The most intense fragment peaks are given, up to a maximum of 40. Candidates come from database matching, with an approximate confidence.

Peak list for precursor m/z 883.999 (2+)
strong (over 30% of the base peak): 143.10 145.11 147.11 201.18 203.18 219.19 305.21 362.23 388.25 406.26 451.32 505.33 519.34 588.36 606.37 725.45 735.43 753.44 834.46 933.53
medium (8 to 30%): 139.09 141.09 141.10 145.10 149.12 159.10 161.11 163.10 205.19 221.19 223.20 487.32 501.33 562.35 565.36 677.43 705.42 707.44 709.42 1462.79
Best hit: (itraq8)-TIWEPAAENK(itraq8)
Probability correct: 99%
Mods: an iTRAQ 8-plex tag on the N-terminus and an iTRAQ 8-plex tag on K10; Calculated monoisotopic mass: 1765.9824 Da; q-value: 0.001; From protein: Phosphate-binding protein (sphX, B0JWI1); Location: 146-155; Species: Microcystis aeruginosa; Order not shown by the fragments: P5-E8
Annotation: {"b1": 406.26, "y6": 933.53, "b4": 834.46, "b2": 519.34, "tag ion": 305.21, "y1": 451.32, "b2-H2O": 501.33, "b3": 705.42, "y2": 565.36, "a3": 677.43}

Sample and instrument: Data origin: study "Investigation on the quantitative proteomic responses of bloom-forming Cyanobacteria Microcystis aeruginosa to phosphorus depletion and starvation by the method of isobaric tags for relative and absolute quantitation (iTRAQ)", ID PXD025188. The sample was taken from Microcystis aeruginosa. The digesting enzyme was trypsin. Spectra were acquired by HCD fragmentation; the instrument was Q Exactive HF.